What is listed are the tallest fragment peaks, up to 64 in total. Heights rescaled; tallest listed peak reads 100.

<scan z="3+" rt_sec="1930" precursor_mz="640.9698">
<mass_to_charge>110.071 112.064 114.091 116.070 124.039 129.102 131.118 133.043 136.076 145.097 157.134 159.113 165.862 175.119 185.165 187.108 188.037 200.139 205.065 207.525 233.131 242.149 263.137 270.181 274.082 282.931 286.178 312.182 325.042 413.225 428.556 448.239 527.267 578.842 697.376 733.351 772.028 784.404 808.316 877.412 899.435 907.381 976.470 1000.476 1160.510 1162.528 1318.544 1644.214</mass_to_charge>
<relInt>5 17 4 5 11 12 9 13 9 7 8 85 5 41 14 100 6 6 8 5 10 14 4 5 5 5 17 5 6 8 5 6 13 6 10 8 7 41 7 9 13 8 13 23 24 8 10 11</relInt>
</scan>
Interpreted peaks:
y1 +R 175.119
y2 +H 312.182
y3 +T 413.225
y4 +N 527.267
y6 +GI 697.376
y7 +S 784.404
y8 +D 899.435
y9 +T 1000.476
y10 +C[Carbamidomethyl] 1160.510
b2 +SV 187.108
b3 +V 286.178
a2 159.113
GM[Oxidation] internal 205.065
VLG internal 270.181
immonium H 110.071
immonium C(cam) 133.043
Peptide: SVVLGM[Oxidation]SAC[Carbamidomethyl]TDSGINTHR, 0.99
PTMs: oxidation on M6 and carbamidomethylation on C9 | Elemental formula: C76H129N25O29S2 | Monoisotopic mass: 1919.8829 Da | Precursor mass error: +2.4 ppm | Matched intensity: 61% | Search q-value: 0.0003 | Source protein: Uridine phosphorylase (deoD, S6A9A9) | Protein positions: 102-119 | Measured neutral mass: 1919.888 Da

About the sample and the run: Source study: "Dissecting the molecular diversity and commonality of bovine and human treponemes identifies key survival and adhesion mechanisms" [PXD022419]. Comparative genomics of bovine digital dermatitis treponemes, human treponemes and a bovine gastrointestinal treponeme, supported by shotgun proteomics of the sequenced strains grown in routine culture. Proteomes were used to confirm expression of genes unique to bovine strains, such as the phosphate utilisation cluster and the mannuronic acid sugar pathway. Recorded for this sample: organism: Treponema pedis; material: cell pellet. The proteins had been digested by trypsin. Mass spectrometer used: Q Exactive.